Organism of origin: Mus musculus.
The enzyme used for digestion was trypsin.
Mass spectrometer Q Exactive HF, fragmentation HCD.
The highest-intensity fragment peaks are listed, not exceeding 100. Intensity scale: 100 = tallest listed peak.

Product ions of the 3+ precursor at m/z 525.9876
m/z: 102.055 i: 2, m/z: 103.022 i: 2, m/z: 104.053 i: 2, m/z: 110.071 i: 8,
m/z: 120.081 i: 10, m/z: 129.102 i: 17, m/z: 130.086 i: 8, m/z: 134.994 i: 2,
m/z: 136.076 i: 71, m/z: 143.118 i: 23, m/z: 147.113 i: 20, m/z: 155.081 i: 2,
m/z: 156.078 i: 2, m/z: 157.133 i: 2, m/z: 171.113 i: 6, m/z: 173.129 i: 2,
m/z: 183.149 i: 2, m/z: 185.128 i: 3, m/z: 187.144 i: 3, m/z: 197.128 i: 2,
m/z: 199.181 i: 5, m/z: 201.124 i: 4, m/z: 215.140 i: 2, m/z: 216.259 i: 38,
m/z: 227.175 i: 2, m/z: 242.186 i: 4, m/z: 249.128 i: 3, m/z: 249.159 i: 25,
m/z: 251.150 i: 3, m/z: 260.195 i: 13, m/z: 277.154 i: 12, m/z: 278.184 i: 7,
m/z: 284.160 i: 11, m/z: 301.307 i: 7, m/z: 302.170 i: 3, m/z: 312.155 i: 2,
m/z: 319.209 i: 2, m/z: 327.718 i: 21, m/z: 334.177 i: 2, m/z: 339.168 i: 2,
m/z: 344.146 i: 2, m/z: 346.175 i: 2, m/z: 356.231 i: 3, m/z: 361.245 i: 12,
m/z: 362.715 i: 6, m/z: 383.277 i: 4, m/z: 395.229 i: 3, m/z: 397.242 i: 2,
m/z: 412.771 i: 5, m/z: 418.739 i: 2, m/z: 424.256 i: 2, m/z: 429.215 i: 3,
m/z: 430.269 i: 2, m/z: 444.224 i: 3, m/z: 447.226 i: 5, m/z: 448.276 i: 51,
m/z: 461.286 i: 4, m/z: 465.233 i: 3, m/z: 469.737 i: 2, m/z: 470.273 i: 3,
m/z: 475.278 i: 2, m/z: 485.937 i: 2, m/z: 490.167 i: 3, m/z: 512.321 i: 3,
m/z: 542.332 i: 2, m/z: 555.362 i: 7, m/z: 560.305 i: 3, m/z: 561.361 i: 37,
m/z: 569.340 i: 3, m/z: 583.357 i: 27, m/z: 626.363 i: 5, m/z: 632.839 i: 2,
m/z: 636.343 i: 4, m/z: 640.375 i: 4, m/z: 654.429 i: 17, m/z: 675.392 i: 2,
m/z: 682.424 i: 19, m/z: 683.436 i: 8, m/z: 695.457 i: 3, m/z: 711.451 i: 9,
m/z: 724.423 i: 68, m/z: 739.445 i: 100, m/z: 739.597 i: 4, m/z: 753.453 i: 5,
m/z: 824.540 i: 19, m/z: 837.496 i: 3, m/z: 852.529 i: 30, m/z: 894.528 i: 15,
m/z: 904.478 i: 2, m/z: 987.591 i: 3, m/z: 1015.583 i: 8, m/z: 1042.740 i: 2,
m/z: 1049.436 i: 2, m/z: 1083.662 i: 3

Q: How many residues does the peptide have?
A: Peptide length = 14 residues.

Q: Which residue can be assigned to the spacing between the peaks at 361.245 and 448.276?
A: The gap equals 87.031 and corresponds to serine (S), which has a residue mass of 87.032.

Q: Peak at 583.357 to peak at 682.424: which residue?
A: Here the gap is 99.067, a match for valine (V) with its residue mass of 99.068.

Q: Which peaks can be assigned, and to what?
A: {"y1": 147.113, "y2": 260.195, "y3": 361.245, "y4": 448.276, "y5": 561.361, "y6": 724.423, "y6++": 362.715, "y8": 894.528, "y12++": 675.392, "b2": 227.175, "b3": 383.277, "b4": 512.321, "b5": 583.357, "b6": 682.424, "b7": 739.445, "b8": 852.529, "b9": 1015.583, "y1-H2O": 129.102, "y1-NH3": 130.086, "y2-H2O": 242.186, "y4-H2O": 430.269, "a2": 199.181, "a5": 555.362, "a6": 654.429, "a7": 711.451, "a8": 824.540, "a9": 987.591, "internal AV-CO": 143.118, "internal AV": 171.113, "internal IS-CO": 173.129, "internal TL-CO": 187.144, "internal TL-H2O": 197.128, "internal IS": 201.124, "internal TL": 215.140, "internal IY-CO": 249.159, "internal IY": 277.154, "internal IST-H2O": 284.160, "internal IST": 302.170, "internal GIY": 334.177, "internal YIST": 465.233, "internal LREA": 470.273, "E immonium": 102.055, "Y immonium": 136.076}

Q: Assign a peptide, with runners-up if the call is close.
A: LLREAVGIYISTLK (99%)

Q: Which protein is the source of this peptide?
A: Activator of 90 kDa heat shock protein ATPase homolog 1 (Ahsa1, Q8BK64), residues 143 to 156.

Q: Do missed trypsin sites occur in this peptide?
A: 1 missed: after R3.